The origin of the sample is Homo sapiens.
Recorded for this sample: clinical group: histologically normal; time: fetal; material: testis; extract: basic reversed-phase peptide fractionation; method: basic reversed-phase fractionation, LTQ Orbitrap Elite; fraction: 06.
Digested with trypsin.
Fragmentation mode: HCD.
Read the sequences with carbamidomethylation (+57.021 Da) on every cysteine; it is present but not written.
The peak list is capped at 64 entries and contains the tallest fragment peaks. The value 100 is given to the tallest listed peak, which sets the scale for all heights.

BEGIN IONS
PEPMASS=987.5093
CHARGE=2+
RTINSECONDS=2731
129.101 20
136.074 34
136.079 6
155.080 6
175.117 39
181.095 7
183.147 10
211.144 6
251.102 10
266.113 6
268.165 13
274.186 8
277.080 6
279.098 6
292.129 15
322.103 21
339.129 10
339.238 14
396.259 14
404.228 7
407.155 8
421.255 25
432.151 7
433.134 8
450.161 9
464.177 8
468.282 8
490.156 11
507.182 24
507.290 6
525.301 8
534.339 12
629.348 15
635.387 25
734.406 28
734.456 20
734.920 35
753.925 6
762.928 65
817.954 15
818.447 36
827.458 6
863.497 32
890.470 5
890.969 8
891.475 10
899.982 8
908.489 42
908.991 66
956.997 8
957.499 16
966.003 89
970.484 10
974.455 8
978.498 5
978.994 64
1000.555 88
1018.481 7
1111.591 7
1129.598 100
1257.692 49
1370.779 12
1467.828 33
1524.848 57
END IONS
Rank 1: (+43.01)-DYQGPLKEHEVTIFVR
Match confidence: confident
Molecular formula: C89H136N24O27
Calculated mass: 1973.0007 Da
Precursor error: +1.7 ppm
Bonds covered: 15 of 15
From protein: ATP-citrate synthase (ACLY, P53396)
Location: 363-378
Species: Homo sapiens
Precursor neutral mass: 1973.004 Da
Peak labels: y(1) +R = 175.117, y(2) +V = 274.186, y(3) +F = 421.255, y(4) +I = 534.339, y(5) +T = 635.387, y(6) +V = 734.456, y(7) +E = 863.497, y(8) +H = 1000.555, y(9) +E = 1129.598, y(10) +K = 1257.692, y(10)^2+ = 629.348, y(11) +L = 1370.779, y(12) +P = 1467.828, y(13) +G = 1524.848, y(13)^2+ = 762.928, y(15)^2+ +YQ = 908.489, b(2) +(+43.01)-DY = 322.103, b(3) +Q = 450.161, b(4) +G = 507.182, b(8) = 974.455, y(3)-17 = 404.228, y(9)-18 = 1111.591, y(13)-18^2+ = 753.925, y(14)-18^2+ = 817.954, y(14)-17^2+ = 818.447, y(15)-17^2+ = 899.982, b(3)-18 = 432.151, b(3)-17 = 433.134, b(4)-17 = 490.156, precursor-18^2+ = 978.498, precursor-17^2+ = 978.994, internal-GP = 155.080, internal-PL-28 = 183.147, internal-PL = 211.144, internal-GPL = 268.165, internal-YQ = 292.129, internal-PLK = 339.238, internal-GPLK = 396.259, internal-PLKE = 468.282, immonium Y = 136.074, y(15)^2+ 13C = 908.991